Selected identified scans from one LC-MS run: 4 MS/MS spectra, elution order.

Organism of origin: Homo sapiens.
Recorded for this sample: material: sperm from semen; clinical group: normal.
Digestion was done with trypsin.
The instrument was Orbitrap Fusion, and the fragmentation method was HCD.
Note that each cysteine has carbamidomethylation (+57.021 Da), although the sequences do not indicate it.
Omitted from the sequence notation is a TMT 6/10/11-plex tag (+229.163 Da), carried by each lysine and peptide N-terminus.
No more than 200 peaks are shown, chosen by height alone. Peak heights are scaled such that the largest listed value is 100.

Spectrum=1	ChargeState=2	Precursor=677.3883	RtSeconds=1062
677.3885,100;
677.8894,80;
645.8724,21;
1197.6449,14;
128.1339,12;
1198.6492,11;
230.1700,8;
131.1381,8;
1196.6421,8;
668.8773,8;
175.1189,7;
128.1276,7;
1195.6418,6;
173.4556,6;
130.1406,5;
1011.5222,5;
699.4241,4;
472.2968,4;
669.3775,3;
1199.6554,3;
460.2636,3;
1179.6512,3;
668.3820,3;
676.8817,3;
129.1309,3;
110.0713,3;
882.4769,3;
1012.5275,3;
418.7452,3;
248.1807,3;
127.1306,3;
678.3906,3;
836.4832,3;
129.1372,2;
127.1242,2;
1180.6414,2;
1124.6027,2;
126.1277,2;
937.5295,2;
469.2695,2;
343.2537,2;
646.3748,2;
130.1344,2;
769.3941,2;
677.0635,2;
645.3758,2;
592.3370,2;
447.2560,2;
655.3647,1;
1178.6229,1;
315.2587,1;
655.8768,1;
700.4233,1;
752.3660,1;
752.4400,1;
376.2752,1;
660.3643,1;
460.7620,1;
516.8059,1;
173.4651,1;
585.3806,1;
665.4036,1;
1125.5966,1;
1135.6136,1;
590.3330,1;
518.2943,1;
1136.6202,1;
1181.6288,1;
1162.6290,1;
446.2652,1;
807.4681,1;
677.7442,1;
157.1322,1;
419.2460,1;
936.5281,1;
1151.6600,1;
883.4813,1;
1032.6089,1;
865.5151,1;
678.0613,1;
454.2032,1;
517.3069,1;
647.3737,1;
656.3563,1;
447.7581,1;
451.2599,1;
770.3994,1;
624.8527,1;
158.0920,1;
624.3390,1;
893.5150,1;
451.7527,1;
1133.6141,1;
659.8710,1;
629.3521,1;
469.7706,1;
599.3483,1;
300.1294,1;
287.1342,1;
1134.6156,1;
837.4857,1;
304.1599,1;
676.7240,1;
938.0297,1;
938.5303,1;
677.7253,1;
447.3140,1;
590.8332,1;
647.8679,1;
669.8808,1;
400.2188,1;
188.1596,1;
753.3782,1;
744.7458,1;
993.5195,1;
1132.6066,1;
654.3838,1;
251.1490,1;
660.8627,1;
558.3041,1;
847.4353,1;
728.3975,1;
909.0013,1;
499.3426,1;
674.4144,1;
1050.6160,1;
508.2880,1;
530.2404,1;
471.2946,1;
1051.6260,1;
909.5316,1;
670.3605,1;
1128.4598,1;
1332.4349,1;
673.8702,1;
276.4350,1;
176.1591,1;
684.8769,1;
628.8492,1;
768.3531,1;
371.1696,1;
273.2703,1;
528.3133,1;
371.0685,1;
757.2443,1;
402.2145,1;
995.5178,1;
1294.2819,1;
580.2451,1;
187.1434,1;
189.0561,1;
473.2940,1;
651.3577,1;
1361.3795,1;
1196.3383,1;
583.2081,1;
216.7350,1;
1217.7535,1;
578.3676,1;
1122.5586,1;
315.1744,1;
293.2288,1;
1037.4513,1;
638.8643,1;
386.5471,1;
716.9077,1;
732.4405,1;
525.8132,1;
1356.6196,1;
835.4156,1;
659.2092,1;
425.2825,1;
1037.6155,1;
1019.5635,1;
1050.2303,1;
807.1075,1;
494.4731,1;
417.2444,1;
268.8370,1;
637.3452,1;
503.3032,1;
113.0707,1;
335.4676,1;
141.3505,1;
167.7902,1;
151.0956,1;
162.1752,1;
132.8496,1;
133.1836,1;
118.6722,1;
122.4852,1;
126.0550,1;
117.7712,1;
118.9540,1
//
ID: LEINHTIER
Conf.: 99%
Could also be: none in contention
Ions assigned: 110.0713 is immonium H; 126.1277 is tag reporter; 127.1242 is tag reporter; 127.1306 is tag reporter; 128.1276 is tag reporter; 128.1339 is tag reporter; 129.1309 is tag reporter; 129.1372 is tag reporter; 130.1344 is tag reporter; 130.1406 is tag reporter; 131.1381 is tag reporter; 158.0920 is y1-NH3; 175.1189 is y1; 230.1700 is whole tag; 287.1342 is y2-NH3; 304.1599 is y2; 315.2587 is a1; 343.2537 is b1; 400.2188 is y3-NH3; 417.2444 is y3; 418.7452 is b5 2+; 419.2460 is b5 2+ M+1; 460.2636 is b6-H2O 2+; 460.7620 is b6-H2O 2+ M+1; 469.2695 is b6 2+; 469.7706 is b6 2+ M+1; 472.2968 is b2; 516.8059 is b7-H2O 2+; 517.3069 is b7-H2O 2+ M+1; 518.2943 is y4; 525.8132 is b7 2+; 585.3806 is b3; 590.3330 is b8 2+; 590.8332 is b8 2+ M+1; 637.3452 is y5-H2O; 668.3820 is parent-H2O 2+; 668.8773 is parent-NH3 2+; 669.3775 is parent-NH3 2+ M+1; 669.8808 is parent-NH3 2+ M+2; 677.3885 is parent 2+; 677.8894 is parent 2+ M+1; 678.3906 is parent 2+ M+2; 699.4241 is b4; 700.4233 is b4 M+1; 752.3660 is y6-NH3; 769.3941 is y6; 770.3994 is y6 M+1; 836.4832 is b5; 837.4857 is b5 M+1; 882.4769 is y7; 883.4813 is y7 M+1; 909.5316 is a6; 937.5295 is b6; 938.5303 is b6 M+1; 993.5195 is y8-H2O; 1011.5222 is y8; 1012.5275 is y8 M+1; 1032.6089 is b7-H2O; 1050.6160 is b7; 1051.6260 is b7 M+1; 1151.6600 is a8; 1162.6290 is b8-NH3; 1179.6512 is b8

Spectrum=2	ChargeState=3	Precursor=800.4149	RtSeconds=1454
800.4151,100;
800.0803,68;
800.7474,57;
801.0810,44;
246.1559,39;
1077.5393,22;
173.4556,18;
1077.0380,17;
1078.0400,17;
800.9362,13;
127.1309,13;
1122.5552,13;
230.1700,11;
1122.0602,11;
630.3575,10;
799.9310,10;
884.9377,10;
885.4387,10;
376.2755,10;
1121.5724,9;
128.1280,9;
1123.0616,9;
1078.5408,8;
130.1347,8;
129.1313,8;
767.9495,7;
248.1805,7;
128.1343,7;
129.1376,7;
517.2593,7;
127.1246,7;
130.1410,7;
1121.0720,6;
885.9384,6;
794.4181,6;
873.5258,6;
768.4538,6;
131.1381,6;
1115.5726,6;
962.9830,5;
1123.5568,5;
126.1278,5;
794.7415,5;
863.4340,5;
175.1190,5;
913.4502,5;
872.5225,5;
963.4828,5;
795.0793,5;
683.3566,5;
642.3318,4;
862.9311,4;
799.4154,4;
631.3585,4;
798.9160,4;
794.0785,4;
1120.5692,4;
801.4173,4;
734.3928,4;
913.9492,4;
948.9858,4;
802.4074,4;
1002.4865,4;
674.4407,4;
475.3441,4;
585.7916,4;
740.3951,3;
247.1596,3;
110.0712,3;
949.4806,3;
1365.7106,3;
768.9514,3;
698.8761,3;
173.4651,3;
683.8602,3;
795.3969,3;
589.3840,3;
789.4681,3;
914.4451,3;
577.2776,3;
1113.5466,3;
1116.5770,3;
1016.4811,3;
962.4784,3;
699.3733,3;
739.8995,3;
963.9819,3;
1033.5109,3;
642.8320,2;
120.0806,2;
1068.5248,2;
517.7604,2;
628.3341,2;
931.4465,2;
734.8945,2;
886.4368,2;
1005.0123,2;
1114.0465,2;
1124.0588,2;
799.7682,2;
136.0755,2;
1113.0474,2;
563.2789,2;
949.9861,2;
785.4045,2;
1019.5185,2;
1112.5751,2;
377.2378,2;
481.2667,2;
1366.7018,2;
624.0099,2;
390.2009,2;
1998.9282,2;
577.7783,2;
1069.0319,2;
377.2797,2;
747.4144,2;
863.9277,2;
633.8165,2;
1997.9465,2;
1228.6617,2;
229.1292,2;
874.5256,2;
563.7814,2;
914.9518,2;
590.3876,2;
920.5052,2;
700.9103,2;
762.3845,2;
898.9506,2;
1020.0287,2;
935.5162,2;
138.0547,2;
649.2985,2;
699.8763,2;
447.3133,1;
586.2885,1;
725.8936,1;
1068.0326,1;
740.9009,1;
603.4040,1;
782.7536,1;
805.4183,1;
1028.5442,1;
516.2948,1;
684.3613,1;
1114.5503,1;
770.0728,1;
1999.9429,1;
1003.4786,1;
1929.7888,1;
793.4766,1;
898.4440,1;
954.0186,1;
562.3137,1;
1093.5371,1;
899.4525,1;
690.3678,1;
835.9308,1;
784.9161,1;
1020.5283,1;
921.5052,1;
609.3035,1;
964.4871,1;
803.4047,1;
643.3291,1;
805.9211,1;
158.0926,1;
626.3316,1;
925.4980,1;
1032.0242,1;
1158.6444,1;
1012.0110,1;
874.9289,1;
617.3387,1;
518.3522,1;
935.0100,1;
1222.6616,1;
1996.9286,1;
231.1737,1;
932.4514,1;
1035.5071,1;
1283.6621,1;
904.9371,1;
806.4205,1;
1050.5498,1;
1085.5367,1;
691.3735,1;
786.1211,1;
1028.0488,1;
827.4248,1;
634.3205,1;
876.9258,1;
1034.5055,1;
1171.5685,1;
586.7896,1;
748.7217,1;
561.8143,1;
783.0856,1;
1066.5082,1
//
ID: CCVIRDHLLAEGDGVLDAR at M+1
Conf.: 99%
Could also be: none in contention
Ions assigned: 110.0712 is immonium H; 126.1278 is tag reporter; 127.1246 is tag reporter; 127.1309 is tag reporter; 128.1280 is tag reporter; 128.1343 is tag reporter; 129.1313 is tag reporter; 129.1376 is tag reporter; 130.1347 is tag reporter; 130.1410 is tag reporter; 131.1381 is tag reporter; 158.0926 is y1-NH3; 175.1190 is y1; 229.1292 is y2-NH3; 230.1700 is whole tag; 231.1737 is whole tag M+1; 246.1559 is y2; 247.1596 is y2 M+1; 390.2009 is b1; 517.2593 is b6 2+; 517.7604 is b6 2+ M+1; 577.2776 is b7-NH3 2+; 577.7783 is b7-NH3 2+ M+1; 585.7916 is b7 2+; 586.2885 is b7 2+ M+1; 586.7896 is b7 2+ M+2; 630.3575 is y6; 631.3585 is y6 M+1; 633.8165 is b8-NH3 2+; 634.3205 is b8-NH3 2+ M+1; 642.3318 is b8 2+; 642.8320 is b8 2+ M+1; 643.3291 is b8 2+ M+2; 649.2985 is b3; 683.3566 is y13 2+; 683.8602 is y13 2+ M+1; 684.3613 is y13 2+ M+2; 690.3678 is b9-NH3 2+; 698.8761 is b9 2+; 699.3733 is b9 2+ M+1; 699.8763 is b9 2+ M+2; 734.3928 is b10 2+; 734.8945 is b10 2+ M+1; 762.3845 is b4; 794.0785 is parent-H2O 3+; 794.4181 is parent-H2O 3+ M+1; 800.0803 is parent 3+; 800.4151 is parent 3+ M+1; 800.7474 is parent 3+ M+2; 801.0810 is parent 3+ M+3; 802.4074 is y8; 803.4047 is y8 M+1; 827.4248 is b12 2+; 884.9377 is b13 2+; 885.4387 is b13 2+ M+1; 885.9384 is b13 2+ M+2; 886.4368 is b13 2+ M+3; 904.9371 is b14-NH3 2+; 913.4502 is b14 2+; 913.9492 is b14 2+ M+1; 914.4451 is b14 2+ M+2; 914.9518 is b14 2+ M+3; 931.4465 is y9; 932.4514 is y9 M+1; 962.9830 is b15 2+; 963.4828 is b15 2+ M+1; 963.9819 is b15 2+ M+2; 964.4871 is b15 2+ M+3; 1002.4865 is y10; 1005.0123 is y18 2+; 1016.4811 is b6-NH3; 1019.5185 is b16 2+; 1020.0287 is b16 2+ M+1; 1020.5283 is b16 2+ M+2; 1033.5109 is b6; 1034.5055 is b6 M+1; 1035.5071 is b6 M+2; 1068.0326 is b17-H2O 2+; 1068.5248 is b17-NH3 2+; 1069.0319 is b17-NH3 2+ M+1; 1077.0380 is b17 2+; 1077.5393 is b17 2+ M+1; 1078.0400 is b17 2+ M+2; 1078.5408 is b17 2+ M+3; 1115.5726 is y11; 1116.5770 is y11 M+1; 1228.6617 is y12; 1283.6621 is b8; 1365.7106 is y13

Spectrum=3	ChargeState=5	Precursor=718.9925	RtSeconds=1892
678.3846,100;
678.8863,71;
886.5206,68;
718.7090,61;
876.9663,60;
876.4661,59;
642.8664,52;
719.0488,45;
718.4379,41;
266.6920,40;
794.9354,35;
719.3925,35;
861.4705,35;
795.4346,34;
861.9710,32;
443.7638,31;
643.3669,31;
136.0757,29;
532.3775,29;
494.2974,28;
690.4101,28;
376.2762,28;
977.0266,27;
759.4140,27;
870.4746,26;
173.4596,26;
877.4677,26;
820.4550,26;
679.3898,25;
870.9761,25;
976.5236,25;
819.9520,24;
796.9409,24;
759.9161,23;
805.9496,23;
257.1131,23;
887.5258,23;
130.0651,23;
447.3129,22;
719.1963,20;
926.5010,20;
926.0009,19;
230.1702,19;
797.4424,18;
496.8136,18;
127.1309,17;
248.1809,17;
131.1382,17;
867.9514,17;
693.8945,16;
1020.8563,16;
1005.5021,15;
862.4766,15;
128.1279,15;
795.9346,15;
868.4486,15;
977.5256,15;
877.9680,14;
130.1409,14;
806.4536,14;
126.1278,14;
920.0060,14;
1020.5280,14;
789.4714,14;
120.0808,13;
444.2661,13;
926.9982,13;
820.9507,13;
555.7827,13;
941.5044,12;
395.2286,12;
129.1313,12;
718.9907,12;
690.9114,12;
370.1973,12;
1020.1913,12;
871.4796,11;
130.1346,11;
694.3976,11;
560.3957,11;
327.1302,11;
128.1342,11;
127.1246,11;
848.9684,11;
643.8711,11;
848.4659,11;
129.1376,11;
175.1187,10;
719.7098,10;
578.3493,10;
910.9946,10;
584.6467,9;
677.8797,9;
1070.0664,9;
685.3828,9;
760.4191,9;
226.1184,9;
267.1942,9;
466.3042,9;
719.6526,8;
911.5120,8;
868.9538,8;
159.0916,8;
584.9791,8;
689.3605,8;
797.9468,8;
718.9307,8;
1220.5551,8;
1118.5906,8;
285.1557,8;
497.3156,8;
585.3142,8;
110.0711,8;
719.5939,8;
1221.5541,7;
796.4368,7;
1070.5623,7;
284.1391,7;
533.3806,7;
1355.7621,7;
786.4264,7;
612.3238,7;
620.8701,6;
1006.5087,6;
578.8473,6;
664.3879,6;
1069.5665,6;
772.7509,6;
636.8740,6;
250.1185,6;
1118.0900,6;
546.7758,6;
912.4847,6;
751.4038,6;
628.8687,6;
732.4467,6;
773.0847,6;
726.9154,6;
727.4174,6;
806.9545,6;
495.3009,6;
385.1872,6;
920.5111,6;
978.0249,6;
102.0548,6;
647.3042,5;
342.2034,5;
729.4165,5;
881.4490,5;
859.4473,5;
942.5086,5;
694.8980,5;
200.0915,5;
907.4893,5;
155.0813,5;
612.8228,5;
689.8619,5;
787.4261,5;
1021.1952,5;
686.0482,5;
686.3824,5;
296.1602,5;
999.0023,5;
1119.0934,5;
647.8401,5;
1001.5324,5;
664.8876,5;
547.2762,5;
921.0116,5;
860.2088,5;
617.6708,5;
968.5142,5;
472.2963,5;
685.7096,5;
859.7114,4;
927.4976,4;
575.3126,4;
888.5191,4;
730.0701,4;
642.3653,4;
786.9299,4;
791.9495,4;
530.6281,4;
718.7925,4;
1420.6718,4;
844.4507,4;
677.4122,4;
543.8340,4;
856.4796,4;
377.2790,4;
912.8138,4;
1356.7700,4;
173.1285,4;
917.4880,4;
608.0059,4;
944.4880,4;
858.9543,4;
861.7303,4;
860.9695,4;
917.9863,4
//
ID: EIYKYEAPWTVYAMNWSVRPDKR at M+1
Conf.: 99%
Could also be: none in contention
Ions assigned: 102.0548 is immonium E; 126.1278 is tag reporter; 127.1246 is tag reporter; 127.1309 is tag reporter; 128.1279 is tag reporter; 128.1342 is tag reporter; 129.1313 is tag reporter; 129.1376 is tag reporter; 130.1346 is tag reporter; 130.1409 is tag reporter; 131.1382 is tag reporter; 136.0757 is immonium Y; 159.0916 is immonium W; 175.1187 is y1; 230.1702 is whole tag; 266.6920 is y2 2+; 267.1942 is y2 2+ M+1; 284.1391 is PW internal; 385.1872 is PWT internal; 472.2963 is b2; 496.8136 is b4 2+; 497.3156 is b4 2+ M+1; 532.3775 is y2; 533.3806 is y2 M+1; 543.8340 is y7 2+; 578.3493 is b5 2+; 578.8473 is b5 2+ M+1; 584.6467 is y12 3+; 584.9791 is y12 3+ M+1; 585.3142 is y12 3+ M+2; 617.6708 is y13 3+; 636.8740 is y8 2+; 642.8664 is b6 2+; 643.3669 is b6 2+ M+1; 643.8711 is b6 2+ M+2; 678.3846 is b7 2+; 678.8863 is b7 2+ M+1; 679.3898 is b7 2+ M+2; 685.3828 is y9-NH3 2+; 693.8945 is y9 2+; 694.3976 is y9 2+ M+1; 694.8980 is y9 2+ M+2; 718.7925 is parent 5+; 718.9907 is parent 5+ M+1; 719.1963 is parent 5+ M+2; 719.3925 is parent 5+ M+3; 726.9154 is b8 2+; 727.4174 is b8 2+ M+1; 759.4140 is y10 2+; 759.9161 is y10 2+ M+1; 760.4191 is y10 2+ M+2; 786.4264 is y11-NH3 2+; 786.9299 is y11-NH3 2+ M+1; 787.4261 is y11-NH3 2+ M+2; 794.9354 is y11 2+; 795.4346 is y11 2+ M+1; 795.9346 is y11 2+ M+2; 796.4368 is y11 2+ M+3; 819.9520 is b9 2+; 820.4550 is b9 2+ M+1; 820.9507 is b9 2+ M+2; 861.4705 is b10-H2O 2+; 861.9710 is b10-H2O 2+ M+1; 862.4766 is b10-H2O 2+ M+2; 867.9514 is y12-NH3 2+; 868.4486 is y12-NH3 2+ M+1; 868.9538 is y12-NH3 2+ M+2; 870.4746 is b10 2+; 870.9761 is b10 2+ M+1; 871.4796 is b10 2+ M+2; 876.4661 is y12 2+; 876.9663 is y12 2+ M+1; 877.4677 is y12 2+ M+2; 877.9680 is y12 2+ M+3; 917.4880 is y13-NH3 2+; 917.9863 is y13-NH3 2+ M+1; 920.0060 is b11 2+; 920.5111 is b11 2+ M+1; 921.0116 is b11 2+ M+2; 926.0009 is y13 2+; 926.5010 is y13 2+ M+1; 926.9982 is y13 2+ M+2; 927.4976 is y13 2+ M+3; 976.5236 is y14 2+; 977.0266 is y14 2+ M+1; 977.5256 is y14 2+ M+2; 978.0249 is y14 2+ M+3; 1001.5324 is b12 2+; 1020.1913 is b21 3+; 1020.5280 is b21 3+ M+1; 1020.8563 is b21 3+ M+2; 1021.1952 is b21 3+ M+3; 1069.5665 is y15 2+; 1070.0664 is y15 2+ M+1; 1070.5623 is y15 2+ M+2; 1118.0900 is y16 2+; 1118.5906 is y16 2+ M+1; 1119.0934 is y16 2+ M+2; 1355.7621 is b7; 1356.7700 is b7 M+1

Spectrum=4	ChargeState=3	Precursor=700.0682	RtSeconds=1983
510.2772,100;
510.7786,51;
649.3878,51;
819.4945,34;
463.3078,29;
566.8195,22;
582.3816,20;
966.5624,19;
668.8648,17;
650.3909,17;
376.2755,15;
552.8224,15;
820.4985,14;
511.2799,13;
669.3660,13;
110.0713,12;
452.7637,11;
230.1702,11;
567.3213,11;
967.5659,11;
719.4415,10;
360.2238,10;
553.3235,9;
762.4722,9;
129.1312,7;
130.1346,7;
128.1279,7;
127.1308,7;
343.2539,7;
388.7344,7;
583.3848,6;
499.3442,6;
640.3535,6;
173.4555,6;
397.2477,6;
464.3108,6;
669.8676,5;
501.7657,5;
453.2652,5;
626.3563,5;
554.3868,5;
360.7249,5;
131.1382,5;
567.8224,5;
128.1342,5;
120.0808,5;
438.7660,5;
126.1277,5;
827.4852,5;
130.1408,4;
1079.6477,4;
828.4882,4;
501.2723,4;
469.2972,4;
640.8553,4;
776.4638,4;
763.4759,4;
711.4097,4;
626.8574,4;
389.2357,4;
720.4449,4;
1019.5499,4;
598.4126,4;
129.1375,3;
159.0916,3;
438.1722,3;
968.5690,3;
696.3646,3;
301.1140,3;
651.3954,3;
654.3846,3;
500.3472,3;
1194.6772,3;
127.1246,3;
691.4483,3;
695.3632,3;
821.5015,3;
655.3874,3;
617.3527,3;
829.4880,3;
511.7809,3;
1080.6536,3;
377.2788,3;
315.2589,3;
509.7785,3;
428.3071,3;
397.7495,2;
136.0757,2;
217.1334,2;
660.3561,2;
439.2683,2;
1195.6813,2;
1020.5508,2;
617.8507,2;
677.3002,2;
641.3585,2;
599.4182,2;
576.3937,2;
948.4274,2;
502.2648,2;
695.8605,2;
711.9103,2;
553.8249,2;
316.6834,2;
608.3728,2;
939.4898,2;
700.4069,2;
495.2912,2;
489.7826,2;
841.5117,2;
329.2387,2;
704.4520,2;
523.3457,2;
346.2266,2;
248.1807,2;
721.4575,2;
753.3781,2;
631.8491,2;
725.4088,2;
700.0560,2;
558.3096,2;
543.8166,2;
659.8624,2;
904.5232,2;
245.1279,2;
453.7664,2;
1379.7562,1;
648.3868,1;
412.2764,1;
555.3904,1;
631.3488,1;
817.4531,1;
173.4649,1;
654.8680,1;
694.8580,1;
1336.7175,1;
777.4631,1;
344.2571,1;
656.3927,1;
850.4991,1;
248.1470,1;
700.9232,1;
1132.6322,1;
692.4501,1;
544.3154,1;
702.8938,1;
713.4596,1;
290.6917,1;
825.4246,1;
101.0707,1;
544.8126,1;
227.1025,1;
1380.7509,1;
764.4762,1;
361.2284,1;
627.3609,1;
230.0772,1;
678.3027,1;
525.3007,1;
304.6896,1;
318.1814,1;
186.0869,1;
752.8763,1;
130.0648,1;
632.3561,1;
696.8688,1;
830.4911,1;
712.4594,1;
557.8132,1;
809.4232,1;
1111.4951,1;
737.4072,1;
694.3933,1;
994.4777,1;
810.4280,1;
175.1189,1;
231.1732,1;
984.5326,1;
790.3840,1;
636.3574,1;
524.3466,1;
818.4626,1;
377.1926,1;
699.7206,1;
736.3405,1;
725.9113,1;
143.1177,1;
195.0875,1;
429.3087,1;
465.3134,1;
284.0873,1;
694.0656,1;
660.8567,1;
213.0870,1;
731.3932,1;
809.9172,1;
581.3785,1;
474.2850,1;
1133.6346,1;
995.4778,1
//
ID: LS(-18.01)GLHGQDLFGIWSK
Conf.: 90%
Could also be: none in contention
Ions assigned: 101.0707 is immonium Q; 110.0713 is immonium H; 120.0808 is immonium F; 126.1277 is tag reporter; 127.1246 is tag reporter; 127.1308 is tag reporter; 128.1279 is tag reporter; 128.1342 is tag reporter; 129.1312 is tag reporter; 129.1375 is tag reporter; 130.1346 is tag reporter; 130.1408 is tag reporter; 131.1382 is tag reporter; 159.0916 is immonium W; 186.0869 is GQ internal; 195.0875 is HG internal; 230.1702 is whole tag; 231.1732 is whole tag M+1; 301.1140 is GQD internal; 315.2589 is a1; 316.6834 is y3-NH3 2+; 318.1814 is LFG internal; 343.2539 is b1; 344.2571 is b1 M+1; 360.2238 is b5 2+; 360.7249 is b5 2+ M+1; 361.2284 is b5 2+ M+2; 376.2755 is y1; 377.1926 is S(-18.01)GLH internal; 377.2788 is y1 M+1; 388.7344 is b6 2+; 389.2357 is b6 2+ M+1; 412.2764 is b2; 438.1722 is HGQD internal; 452.7637 is b7 2+; 453.2652 is b7 2+ M+1; 453.7664 is b7 2+ M+2; 463.3078 is y2; 464.3108 is y2 M+1; 465.3134 is y2 M+2; 469.2972 is b3; 501.2723 is b8-H2O 2+; 501.7657 is b8-NH3 2+; 502.2648 is b8-NH3 2+ M+1; 510.2772 is b8 2+; 510.7786 is b8 2+ M+1; 511.2799 is b8 2+ M+2; 511.7809 is b8 2+ M+3; 554.3868 is a4; 555.3904 is a4 M+1; 557.8132 is b9-H2O 2+; 558.3096 is b9-NH3 2+; 566.8195 is b9 2+; 567.3213 is b9 2+ M+1; 567.8224 is b9 2+ M+2; 582.3816 is b4; 583.3848 is b4 M+1; 631.3488 is b10-H2O 2+; 631.8491 is b10-H2O 2+ M+1; 632.3561 is b10-H2O 2+ M+2; 640.3535 is b10 2+; 640.8553 is b10 2+ M+1; 641.3585 is b10 2+ M+2; 649.3878 is y3; 650.3909 is y3 M+1; 651.3954 is y3 M+2; 659.8624 is b11-H2O 2+; 660.3561 is b11-NH3 2+; 660.8567 is b11-NH3 2+ M+1; 668.8648 is b11 2+; 669.3660 is b11 2+ M+1; 669.8676 is b11 2+ M+2; 691.4483 is a5; 692.4501 is a5 M+1; 694.0656 is parent-H2O 3+; 719.4415 is b5; 720.4449 is b5 M+1; 725.4088 is b12 2+; 725.9113 is b12 2+ M+1; 762.4722 is y4; 763.4759 is y4 M+1; 764.4762 is y4 M+2; 776.4638 is b6; 777.4631 is b6 M+1; 819.4945 is y5; 820.4985 is y5 M+1; 821.5015 is y5 M+2; 904.5232 is b7; 966.5624 is y6; 967.5659 is y6 M+1; 968.5690 is y6 M+2; 1019.5499 is b8; 1020.5508 is b8 M+1; 1079.6477 is y7; 1080.6536 is y7 M+1; 1132.6322 is b9; 1133.6346 is b9 M+1; 1194.6772 is y8; 1195.6813 is y8 M+1; 1336.7175 is b11; 1379.7562 is y10; 1380.7509 is y10 M+1